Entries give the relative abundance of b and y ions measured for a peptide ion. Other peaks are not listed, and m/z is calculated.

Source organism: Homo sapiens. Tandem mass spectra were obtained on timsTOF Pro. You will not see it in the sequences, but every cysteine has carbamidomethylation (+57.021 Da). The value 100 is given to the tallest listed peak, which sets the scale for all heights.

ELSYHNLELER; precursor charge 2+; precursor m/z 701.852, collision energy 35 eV
910.47 (rel. 100) y7
546.29 (rel. 86) y4
417.25 (rel. 81) y3
659.37 (rel. 77) y5
330.17 (rel. 70) b3
857.42 (rel. 65) b7
744.33 (rel. 60) b6
773.42 (rel. 60) y6
986.46 (rel. 48) b8
1273.65 (rel. 28) y10
1160.57 (rel. 13) y9

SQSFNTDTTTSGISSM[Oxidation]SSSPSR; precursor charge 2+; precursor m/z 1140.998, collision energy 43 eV
1054.48 (rel. 100) y10
564.24 (rel. 94) b5
941.40 (rel. 85) y9
446.24 (rel. 84) y4
359.20 (rel. 76) y3
780.32 (rel. 50) b7
1427.63 (rel. 43) b14
620.30 (rel. 38) y6
881.36 (rel. 28) b8
1170.49 (rel. 26) b11
450.20 (rel. 18) b4
1111.50 (rel. 11) y11
1299.58 (rel. 11) y13

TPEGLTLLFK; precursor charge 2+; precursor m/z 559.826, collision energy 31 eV
791.50 (rel. 100) y7
920.55 (rel. 75) y8
294.18 (rel. 60) y2
520.35 (rel. 34) y4
621.40 (rel. 32) y5
407.27 (rel. 31) y3
498.26 (rel. 25) b5
734.48 (rel. 21) y6
328.15 (rel. 19) b3
1017.60 (rel. 18) y9
385.17 (rel. 15) b4
599.30 (rel. 15) b6
712.39 (rel. 14) b7
199.11 (rel. 11) b2
825.47 (rel. 8) b8
972.54 (rel. 3) b9

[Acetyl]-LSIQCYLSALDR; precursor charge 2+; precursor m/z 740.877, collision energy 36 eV
561.30 (rel. 100) y5
403.23 (rel. 78) y3
674.38 (rel. 54) y6
837.45 (rel. 53) y7
484.28 (rel. 46) b4
474.27 (rel. 42) y4
1078.52 (rel. 41) b9
1125.54 (rel. 39) y9
997.48 (rel. 35) y8
290.15 (rel. 35) y2
243.13 (rel. 33) b2
356.22 (rel. 32) b3
920.45 (rel. 32) b7
644.31 (rel. 28) b5
1238.62 (rel. 22) y10
807.37 (rel. 11) b6
1325.65 (rel. 10) y11

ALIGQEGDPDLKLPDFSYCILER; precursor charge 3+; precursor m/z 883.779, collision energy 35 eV
675.87 (rel. 100) b13++
1019.50 (rel. 99) y17++
483.29 (rel. 75) b5
619.32 (rel. 68) b12++
770.90 (rel. 67) y12++
990.99 (rel. 64) y16++
980.49 (rel. 62) b18++
1117.05 (rel. 54) b20++
650.31 (rel. 54) y10++
1233.10 (rel. 54) y21++
1084.02 (rel. 53) y18++
933.48 (rel. 52) y15++
355.23 (rel. 51) b4
784.38 (rel. 48) b8
827.44 (rel. 48) y13++
417.25 (rel. 47) y3
940.46 (rel. 44) y7
612.34 (rel. 41) b6
1148.05 (rel. 41) y19++
298.21 (rel. 37) b3
690.36 (rel. 32) y5
1176.56 (rel. 32) y20++
884.95 (rel. 27) y14++
1350.73 (rel. 27) b13
706.85 (rel. 25) y11++
853.42 (rel. 24) y6
1087.52 (rel. 21) y8
1060.50 (rel. 20) b19++
855.44 (rel. 19) b16++
1202.55 (rel. 18) y9
1109.55 (rel. 17) b11
996.46 (rel. 10) b10
1412.69 (rel. 9) y11
1237.64 (rel. 7) b12
1299.60 (rel. 7) y10

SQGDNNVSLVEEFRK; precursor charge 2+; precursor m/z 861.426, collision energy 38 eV
708.37 (rel. 100) y5
303.21 (rel. 55) y2
715.30 (rel. 42) b7
1007.55 (rel. 42) y8
807.44 (rel. 40) y6
616.23 (rel. 36) b6
920.52 (rel. 35) y7
273.12 (rel. 34) b3
579.32 (rel. 34) y4
216.10 (rel. 32) b2
450.28 (rel. 29) y3
1334.71 (rel. 28) y11
915.42 (rel. 28) b9
802.33 (rel. 25) b8
1220.66 (rel. 23) y10
1014.49 (rel. 20) b10
388.15 (rel. 19) b4
1143.53 (rel. 19) b11
1106.62 (rel. 17) y9
1272.57 (rel. 12) b12
1506.75 (rel. 6) y13
502.19 (rel. 6) b5
1449.73 (rel. 5) y12

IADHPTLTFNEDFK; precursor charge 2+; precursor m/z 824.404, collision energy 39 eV
294.18 (rel. 100) y2
437.21 (rel. 68) b4
635.31 (rel. 54) b6
996.51 (rel. 50) b9
1114.54 (rel. 47) y9
300.16 (rel. 45) b3
534.27 (rel. 43) b5
409.21 (rel. 41) y3
1211.59 (rel. 36) y10
1501.70 (rel. 32) b13
1110.56 (rel. 30) b10
849.45 (rel. 23) b8
1013.49 (rel. 9) y8

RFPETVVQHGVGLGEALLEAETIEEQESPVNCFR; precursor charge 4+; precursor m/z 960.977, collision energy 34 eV
697.80 (rel. 100) y11++
754.35 (rel. 86) y12++
596.26 (rel. 77) y4
396.69 (rel. 75) y6++
803.92 (rel. 72) b15++
1008.46 (rel. 70) y8
792.38 (rel. 69) y6
869.39 (rel. 67) y14++
633.28 (rel. 66) y10++
895.98 (rel. 64) b17++
568.76 (rel. 57) y9++
879.41 (rel. 56) y7
482.22 (rel. 54) y3
440.21 (rel. 53) y7++
839.44 (rel. 52) b16++
1167.61 (rel. 52) b22++
952.52 (rel. 49) b18++
710.89 (rel. 44) b13++
804.87 (rel. 43) y13++
1345.65 (rel. 43) y24++
1224.15 (rel. 43) b23++
322.19 (rel. 42) y2
904.91 (rel. 42) y15++
1394.60 (rel. 41) y11
969.43 (rel. 39) y16++
1017.04 (rel. 38) b19++
1117.08 (rel. 37) b21++
576.30 (rel. 36) b10++
1052.56 (rel. 36) b20++
1353.19 (rel. 35) b25++
1288.67 (rel. 34) b24++
695.33 (rel. 32) y5
739.40 (rel. 32) b14++
1265.56 (rel. 32) y10
829.46 (rel. 31) b7
1136.52 (rel. 30) y9
730.39 (rel. 27) b6
957.52 (rel. 22) b8
1417.22 (rel. 20) b26++

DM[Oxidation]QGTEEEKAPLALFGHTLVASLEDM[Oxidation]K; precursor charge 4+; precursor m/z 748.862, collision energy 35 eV
391.13 (rel. 100) b3
965.01 (rel. 99) y18++
630.32 (rel. 79) y11++
294.15 (rel. 74) y2
788.91 (rel. 74) y14++
538.22 (rel. 61) y4
651.30 (rel. 58) y5
732.36 (rel. 58) y13++
1021.52 (rel. 58) y9
1171.57 (rel. 58) b22++
263.07 (rel. 57) b2
1135.46 (rel. 54) b10
929.49 (rel. 47) y17++
738.33 (rel. 46) y6
908.44 (rel. 43) y8
809.37 (rel. 25) y7
448.15 (rel. 24) b4

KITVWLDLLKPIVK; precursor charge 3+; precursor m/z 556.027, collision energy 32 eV
456.32 (rel. 100) y4
612.89 (rel. 71) y10++
584.41 (rel. 70) y5
519.85 (rel. 59) y9++
925.61 (rel. 58) y8
405.79 (rel. 57) y7++
442.30 (rel. 57) b4
246.18 (rel. 52) y2
856.49 (rel. 48) b7
741.47 (rel. 47) b6
343.23 (rel. 43) b3
1038.69 (rel. 42) y9
662.42 (rel. 41) y11++
712.95 (rel. 38) y12++
697.50 (rel. 35) y6
628.38 (rel. 32) b5
1082.66 (rel. 29) b9
810.58 (rel. 17) y7

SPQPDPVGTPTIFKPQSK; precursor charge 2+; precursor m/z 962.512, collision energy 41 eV
525.23 (rel. 100) b5
362.20 (rel. 85) y3
721.35 (rel. 82) b7
459.26 (rel. 61) y4
1203.67 (rel. 58) y11
1611.87 (rel. 58) y15
587.35 (rel. 51) y5
410.20 (rel. 44) b4
1045.60 (rel. 44) y9
1399.79 (rel. 39) y13
734.42 (rel. 36) y6
778.37 (rel. 28) b8
313.15 (rel. 26) b3
1146.65 (rel. 23) y10
847.50 (rel. 22) y7
879.42 (rel. 12) b9
1514.82 (rel. 11) y14